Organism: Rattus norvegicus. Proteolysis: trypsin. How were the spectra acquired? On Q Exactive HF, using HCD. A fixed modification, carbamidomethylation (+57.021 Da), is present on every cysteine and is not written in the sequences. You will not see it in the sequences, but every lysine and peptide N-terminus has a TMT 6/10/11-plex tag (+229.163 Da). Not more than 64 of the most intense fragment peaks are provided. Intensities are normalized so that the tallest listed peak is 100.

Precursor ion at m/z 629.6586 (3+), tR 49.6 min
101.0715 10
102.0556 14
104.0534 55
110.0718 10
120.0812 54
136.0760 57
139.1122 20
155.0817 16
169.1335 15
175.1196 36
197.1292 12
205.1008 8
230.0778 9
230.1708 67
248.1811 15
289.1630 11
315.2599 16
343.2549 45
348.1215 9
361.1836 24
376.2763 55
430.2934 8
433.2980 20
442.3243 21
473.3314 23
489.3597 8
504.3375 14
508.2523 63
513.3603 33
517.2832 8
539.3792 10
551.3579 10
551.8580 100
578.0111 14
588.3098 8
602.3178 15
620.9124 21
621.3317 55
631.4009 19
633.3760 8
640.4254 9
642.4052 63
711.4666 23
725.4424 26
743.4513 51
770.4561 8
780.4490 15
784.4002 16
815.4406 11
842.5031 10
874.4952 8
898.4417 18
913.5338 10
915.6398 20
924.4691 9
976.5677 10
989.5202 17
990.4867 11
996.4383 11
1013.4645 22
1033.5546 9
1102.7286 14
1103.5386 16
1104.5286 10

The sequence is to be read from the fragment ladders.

At charge 3+, a precursor m/z of 629.6586 gives a neutral mass of 1885.954 Da.

y ladder as read from the C-terminus, with water plus a proton (19.018) as the base:
y1 175.1196: +156.1018 = R
y? 361.1836: +186.0640 = possibly W, or A + D, or E + G
y? 508.2523: +147.0687 = F
y? 621.3317: +113.0794 = L/I
y? 784.4002: +163.0685 = Y
y? 898.4417: +114.0415 = N
y? 1013.4645: +115.0228 = D
End of the y ladder to MH+: 873.50 = a stretch of undetermined residues

Reading the b ions from the N-terminus, with a proton (1.007) as the start:
b1 343.2549: +342.2476 = L/I with the terminal +229.16
b2 442.3243: +99.0694 = V
b3 513.3603: +71.0360 = A
b4 642.4052: +129.0449 = E
b5 743.4513: +101.0461 = T
b6 874.4952: +131.0439 = M
b7 989.5202: +115.0250 = D

Putting the steps together: LVAETMDNYLF[186.0640]R. This is not a full sequence. L = Leu or Ile.

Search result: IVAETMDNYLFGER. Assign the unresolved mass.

186.0640 Da is GE, whose residues add up to 186.064.
Whole peptide: calculated 1885.945 Da, measured 1885.954.

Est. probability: 0.99
Assigned peaks: 102.0556 (immonium E); 104.0534 (immonium M); 120.0812 (immonium F); 136.0760 (immonium Y); 175.1196 (y1); 230.0778 (internal-DN); 230.1708 (whole tag); 315.2599 (a1); 343.2549 (b1); 348.1215 (internal-TMD); 361.1836 (y3); 442.3243 (b2); 508.2523 (y4); 513.3603 (b3); 621.3317 (y5); 642.4052 (b4); 725.4424 (b5-H2O); 743.4513 (b5); 784.4002 (y6); 874.4952 (b6); 898.4417 (y7); 989.5202 (b7); 996.4383 (y8-NH3); 1013.4645 (y8)